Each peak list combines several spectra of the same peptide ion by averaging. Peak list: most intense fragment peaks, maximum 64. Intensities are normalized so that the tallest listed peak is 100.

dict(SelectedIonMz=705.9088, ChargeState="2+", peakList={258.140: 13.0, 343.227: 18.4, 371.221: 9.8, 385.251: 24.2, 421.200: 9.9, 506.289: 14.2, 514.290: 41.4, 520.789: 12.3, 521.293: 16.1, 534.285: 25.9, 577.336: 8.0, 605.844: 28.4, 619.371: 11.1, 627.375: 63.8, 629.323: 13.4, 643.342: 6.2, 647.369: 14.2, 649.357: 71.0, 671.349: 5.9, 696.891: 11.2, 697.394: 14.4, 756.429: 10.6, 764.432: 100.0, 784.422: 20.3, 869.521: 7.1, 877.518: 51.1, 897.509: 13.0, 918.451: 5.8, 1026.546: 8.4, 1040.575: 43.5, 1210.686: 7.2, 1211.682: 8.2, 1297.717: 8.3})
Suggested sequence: ISGIYLHIEPLR (confidence 99%)
Modified residues: none; Molecular formula: C66H107N17O17; Explained intensity: 93%; Cleavages seen: 9 of 11
Fragment annotation:
- 258.14: b(3)
- 343.23: a(4)
- 371.22: b(4)
- 385.25: y(3)
- 421.20: internal SGIY
- 506.29: a(5)
- 514.29: y(4)
- 520.79: y(8)^2
- 534.29: b(5)
- 577.34: y(9)^2
- 605.84: y(10)^2
- 619.37: a(6)
- 627.38: y(5)
- 647.37: b(6)
- 649.36: y(11)^2
- 696.89: parent-H2O^2
- 697.39: parent-NH3^2
- 756.43: a(7)
- 764.43: y(6)
- 784.42: b(7)
- 869.52: a(8)
- 877.52: y(7)
- 897.51: b(8)
- 1026.55: b(9)
- 1040.58: y(8)
- 1210.69: y(10)
- 1211.68: y(10) 13C
- 1297.72: y(11)

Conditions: The sample derives from Zea mays. MS/MS fragmentation: CID.